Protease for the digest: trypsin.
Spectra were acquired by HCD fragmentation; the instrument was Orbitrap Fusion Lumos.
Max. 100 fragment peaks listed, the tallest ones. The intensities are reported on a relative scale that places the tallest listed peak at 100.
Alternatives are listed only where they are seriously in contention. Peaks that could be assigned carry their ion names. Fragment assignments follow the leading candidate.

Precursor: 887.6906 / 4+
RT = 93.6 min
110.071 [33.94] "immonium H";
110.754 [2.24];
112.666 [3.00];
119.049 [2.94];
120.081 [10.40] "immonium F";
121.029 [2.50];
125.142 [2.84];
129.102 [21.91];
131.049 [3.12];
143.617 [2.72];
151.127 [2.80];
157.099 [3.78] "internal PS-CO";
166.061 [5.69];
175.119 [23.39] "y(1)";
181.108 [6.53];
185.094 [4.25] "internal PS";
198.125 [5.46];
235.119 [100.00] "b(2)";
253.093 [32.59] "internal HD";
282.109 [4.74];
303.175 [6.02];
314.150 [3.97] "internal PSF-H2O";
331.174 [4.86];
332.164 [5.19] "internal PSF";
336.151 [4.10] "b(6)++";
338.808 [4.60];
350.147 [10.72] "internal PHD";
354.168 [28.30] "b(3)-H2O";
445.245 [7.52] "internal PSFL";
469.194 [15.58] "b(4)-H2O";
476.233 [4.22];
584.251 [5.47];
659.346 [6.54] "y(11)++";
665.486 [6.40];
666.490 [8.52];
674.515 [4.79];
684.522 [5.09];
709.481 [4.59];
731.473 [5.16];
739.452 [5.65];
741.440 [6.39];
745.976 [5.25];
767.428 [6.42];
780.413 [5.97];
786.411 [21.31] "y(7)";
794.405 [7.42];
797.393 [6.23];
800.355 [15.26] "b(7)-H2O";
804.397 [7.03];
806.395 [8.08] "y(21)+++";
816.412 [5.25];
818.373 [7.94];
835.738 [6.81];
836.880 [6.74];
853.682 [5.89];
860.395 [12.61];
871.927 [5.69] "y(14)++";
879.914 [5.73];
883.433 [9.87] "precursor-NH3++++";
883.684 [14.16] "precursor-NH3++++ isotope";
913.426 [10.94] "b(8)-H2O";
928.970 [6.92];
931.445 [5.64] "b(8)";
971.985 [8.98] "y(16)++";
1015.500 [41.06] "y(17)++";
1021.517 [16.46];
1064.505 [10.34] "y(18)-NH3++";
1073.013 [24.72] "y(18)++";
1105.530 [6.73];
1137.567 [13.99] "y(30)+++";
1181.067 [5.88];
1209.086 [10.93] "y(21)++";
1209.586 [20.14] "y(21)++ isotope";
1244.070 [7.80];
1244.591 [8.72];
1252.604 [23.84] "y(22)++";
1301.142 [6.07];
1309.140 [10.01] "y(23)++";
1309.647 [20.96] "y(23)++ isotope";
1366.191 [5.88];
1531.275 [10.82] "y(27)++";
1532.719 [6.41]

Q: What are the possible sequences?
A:
* HPHDPSFLLSGSKDSSLC(cam)QHLFRDASQPVER: 99%

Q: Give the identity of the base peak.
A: m/z 235.119 is b(2): the first 2 residues (HP), charge 1+.

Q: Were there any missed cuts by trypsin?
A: The peptide has 2, after K13 and R23.

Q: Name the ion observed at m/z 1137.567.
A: m/z 1137.567 corresponds to y(30)+++, i.e. the last 30 residues (PHDPSFLLSGSKDSSLCQHLFRDASQPVER), charge 3+.